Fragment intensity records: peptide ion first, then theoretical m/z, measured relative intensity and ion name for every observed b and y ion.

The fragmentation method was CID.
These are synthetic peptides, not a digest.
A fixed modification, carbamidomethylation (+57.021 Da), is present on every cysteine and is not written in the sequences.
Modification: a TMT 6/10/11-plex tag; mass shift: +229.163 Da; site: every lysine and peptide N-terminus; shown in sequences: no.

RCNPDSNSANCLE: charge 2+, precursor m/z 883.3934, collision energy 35
386.271 : 4% b1
421.175 : 6% y3
480.232 : 2% b6++
535.218 : 4% y4
537.253 : 6% b7++
546.302 : 6% b2
580.769 : 5% b8++
606.255 : 5% y5
616.288 : 13% b9++
660.345 : 27% b3
673.309 : 35% b10++
693.287 : 11% y6
753.325 : 100% b11++
757.398 : 12% b4
807.330 : 9% y7
809.867 : 78% b12++
872.425 : 86% b5
894.362 : 5% y8
959.457 : 5% b6
1073.500 : 11% b7
1106.442 : 10% y10
1160.532 : 6% b8
1220.485 : 1% y11
1231.569 : 15% b9
1345.612 : 12% b10
1505.642 : 1% b11

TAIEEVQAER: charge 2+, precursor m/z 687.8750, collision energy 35
304.162 : 5% y2
331.218 : 26% b1
375.199 : 7% y3
402.255 : 37% b2
487.251 : 11% y8++
503.257 : 11% y4
515.339 : 44% b3
522.770 : 1% y9++
602.326 : 66% y5
644.382 : 59% b4
731.368 : 46% y6
773.424 : 100% b5
860.411 : 44% y7
872.493 : 45% b6
973.495 : 32% y8
1000.551 : 35% b7
1044.532 : 48% y9
1071.588 : 22% b8
1200.631 : 56% b9

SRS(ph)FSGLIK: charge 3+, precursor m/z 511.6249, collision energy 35
237.155 : 6% b2++
245.184 : 1% y2++
301.726 : 1% y3++
320.654 : 18% b3++
330.236 : 1% y4++
373.752 : 1% y5++
376.276 : 33% y1
394.189 : 3% b4++
437.705 : 9% b5++
447.287 : 3% y6++
466.215 : 10% b6++
473.303 : 100% b2
489.360 : 48% y2
522.758 : 13% b7++
530.786 : 6% y7++
579.299 : 17% b8++
602.444 : 12% y3
608.836 : 1% y8++
640.302 : 8% b3
659.465 : 32% y4
746.497 : 9% y5
893.566 : 7% y6

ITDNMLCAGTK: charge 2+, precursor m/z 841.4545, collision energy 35
343.254 : 19% b1
376.276 : 17% y1
444.302 : 9% b2
477.323 : 7% y2
534.345 : 27% y3
559.329 : 100% b3
605.382 : 24% y4
673.372 : 16% b4
765.413 : 38% y5
804.412 : 25% b5
878.497 : 23% y6
917.496 : 27% b6
1009.537 : 14% y7
1077.527 : 15% b7
1123.580 : 95% y8
1148.564 : 15% b8
1205.586 : 7% b9
1238.607 : 13% y9
1306.633 : 9% b10
1339.655 : 40% y10

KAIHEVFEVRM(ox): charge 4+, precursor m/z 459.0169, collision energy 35
166.053 : 2% y1
294.218 : 3% b1++
303.541 : 18% b4+++
322.154 : 4% y2
329.736 : 4% b2++
346.555 : 100% b5+++
349.171 : 12% y5++
379.578 : 100% b6+++
386.278 : 30% b3++
398.705 : 3% y6++
416.213 : 1% y10+++
421.223 : 17% y3
428.601 : 16% b7+++
471.615 : 12% b8+++
504.638 : 2% b9+++
519.329 : 50% b5++
531.755 : 4% y8++
550.265 : 20% y4
556.671 : 7% b10+++
568.863 : 32% b6++
587.428 : 1% b1
642.397 : 3% b7++
697.334 : 56% y5
771.549 : 2% b3
796.402 : 7% y6

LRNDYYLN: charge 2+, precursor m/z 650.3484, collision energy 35
246.145 : 6% y2
343.254 : 3% b1
364.716 : 38% b4++
446.248 : 8% b5++
479.225 : 4% y7++
499.355 : 13% b2
527.780 : 24% b6++
572.271 : 10% y4
584.322 : 100% b7++
613.398 : 3% b3
728.425 : 15% b4
891.489 : 4% b5
1054.552 : 10% b6
1167.636 : 7% b7